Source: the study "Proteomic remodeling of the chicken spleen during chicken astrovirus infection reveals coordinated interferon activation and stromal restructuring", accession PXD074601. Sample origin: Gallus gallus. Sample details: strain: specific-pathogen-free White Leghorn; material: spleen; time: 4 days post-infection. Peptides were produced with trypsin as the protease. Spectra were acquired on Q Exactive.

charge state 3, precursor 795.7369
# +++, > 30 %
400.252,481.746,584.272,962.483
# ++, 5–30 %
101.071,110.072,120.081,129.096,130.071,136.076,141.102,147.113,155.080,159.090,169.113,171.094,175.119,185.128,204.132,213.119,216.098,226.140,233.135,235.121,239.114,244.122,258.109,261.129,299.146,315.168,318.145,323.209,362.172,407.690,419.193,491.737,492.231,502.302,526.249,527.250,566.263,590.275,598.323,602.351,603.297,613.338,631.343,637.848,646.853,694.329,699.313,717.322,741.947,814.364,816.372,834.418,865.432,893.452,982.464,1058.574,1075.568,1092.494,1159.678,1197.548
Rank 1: ISYHSEPPASQILPPYLTEDK - fairly confident
Mods: none
Elemental formula: C109H165N25O35
Calculated monoisotopic mass: 2384.1900 Da
Precursor error: -0.5 ppm
Intensity explained: 35%
Bond coverage: 9 of 20
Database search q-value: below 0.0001
Taxon: Gallus gallus
Order not shown by the fragments: I1-E6, P8-A9, S10-Q11, P15-L17, T18-D20
Labelled peaks: imm Q (101.071); imm H (110.072); imm Y (136.076); y1 (147.113); b7^2+ (407.690); y8^2+ (481.746); b9^2+ (491.737); y4 (492.231); b10-H2O^2+ (526.249); b11-H2O^2+ (590.275); b6-H2O (699.313); b6 (717.322); y7 (865.432); y8 (962.483); b9 (982.464); y9 (1075.568); b11 (1197.548)